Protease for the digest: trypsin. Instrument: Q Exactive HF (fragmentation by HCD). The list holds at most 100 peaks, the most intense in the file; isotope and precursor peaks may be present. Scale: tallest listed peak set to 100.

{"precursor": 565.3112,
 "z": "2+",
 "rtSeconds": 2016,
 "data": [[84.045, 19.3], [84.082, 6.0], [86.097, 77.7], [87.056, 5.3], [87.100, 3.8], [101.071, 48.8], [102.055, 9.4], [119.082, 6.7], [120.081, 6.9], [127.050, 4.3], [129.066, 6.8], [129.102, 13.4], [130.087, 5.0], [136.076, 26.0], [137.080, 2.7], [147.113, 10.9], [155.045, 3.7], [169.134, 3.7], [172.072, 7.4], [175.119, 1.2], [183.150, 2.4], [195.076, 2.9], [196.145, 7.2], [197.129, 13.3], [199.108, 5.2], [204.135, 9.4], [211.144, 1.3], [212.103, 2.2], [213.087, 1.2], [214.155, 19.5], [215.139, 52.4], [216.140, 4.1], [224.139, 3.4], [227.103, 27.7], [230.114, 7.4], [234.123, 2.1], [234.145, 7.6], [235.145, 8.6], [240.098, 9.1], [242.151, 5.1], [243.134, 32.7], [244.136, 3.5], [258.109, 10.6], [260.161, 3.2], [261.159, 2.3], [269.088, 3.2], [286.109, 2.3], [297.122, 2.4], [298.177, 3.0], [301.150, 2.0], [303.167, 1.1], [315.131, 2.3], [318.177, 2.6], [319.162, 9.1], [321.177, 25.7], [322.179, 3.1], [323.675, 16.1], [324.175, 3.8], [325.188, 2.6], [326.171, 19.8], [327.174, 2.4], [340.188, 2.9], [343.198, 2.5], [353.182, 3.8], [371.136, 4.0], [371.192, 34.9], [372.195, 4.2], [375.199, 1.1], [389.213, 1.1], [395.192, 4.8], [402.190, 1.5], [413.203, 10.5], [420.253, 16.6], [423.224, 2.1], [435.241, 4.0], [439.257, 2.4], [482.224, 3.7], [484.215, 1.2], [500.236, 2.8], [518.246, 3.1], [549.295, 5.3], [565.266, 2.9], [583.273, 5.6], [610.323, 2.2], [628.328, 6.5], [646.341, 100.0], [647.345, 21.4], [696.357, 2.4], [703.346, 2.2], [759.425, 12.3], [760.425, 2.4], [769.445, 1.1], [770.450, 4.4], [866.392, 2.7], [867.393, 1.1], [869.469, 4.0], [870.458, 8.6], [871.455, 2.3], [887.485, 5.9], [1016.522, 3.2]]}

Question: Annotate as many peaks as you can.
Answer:
  84.045 Imm-E-H2O
  84.082 Imm-K-NH3
  86.097 Imm-L/I
  87.100 Imm-L/I 13C
  101.071 Imm-Q
  102.055 Imm-E
  129.102 y1-H2O
  130.087 y1-NH3
  147.113 y1
  183.150 IP-CO internal
  199.108 PE-CO internal
  211.144 IP internal
  214.155 QI-CO internal
  215.139 a2
  216.140 a2 13C
  227.103 PE internal
  230.114 EQ-CO internal
  234.145 y2
  240.098 EQ-H2O internal
  242.151 QI internal
  243.134 b2
  244.136 b2 13C
  258.109 EQ internal
  303.167 y3-H2O
  321.177 y3
  322.179 IPE-H2O internal
  323.675 y6++
  324.175 y6++ 13C
  326.171 PEV internal
  327.174 PEV internal 13C
  340.188 IPE internal
  343.198 a3
  353.182 b3-H2O
  371.192 b3
  372.195 b3 13C
  413.203 PEVS internal
  435.241 y8-H2O++
  439.257 IPEV internal
  500.236 PEVSS internal
  628.328 y6-H2O
  646.341 y6
  647.345 y6 13C
  759.425 y7
  760.425 y7 13C
  869.469 y8-H2O
  870.458 y8-NH3
  871.455 y8-NH3 13C
  887.485 y8
  1016.522 y9

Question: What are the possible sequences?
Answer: LEQIPEVSSK - 0.99

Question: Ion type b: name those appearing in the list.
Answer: b2 and b3.

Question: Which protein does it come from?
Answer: Microtubule-associated protein (MAP4, A0ABI8AQW4), residues 422 to 431.

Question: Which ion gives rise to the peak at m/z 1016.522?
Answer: m/z 1016.522 is assigned as y9, that is, the last 9 residues (EQIPEVSSK), charge 1+.

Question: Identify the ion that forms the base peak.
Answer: The identity of the m/z 646.341 peak is y6: the last 6 residues (PEVSSK), charge 1+.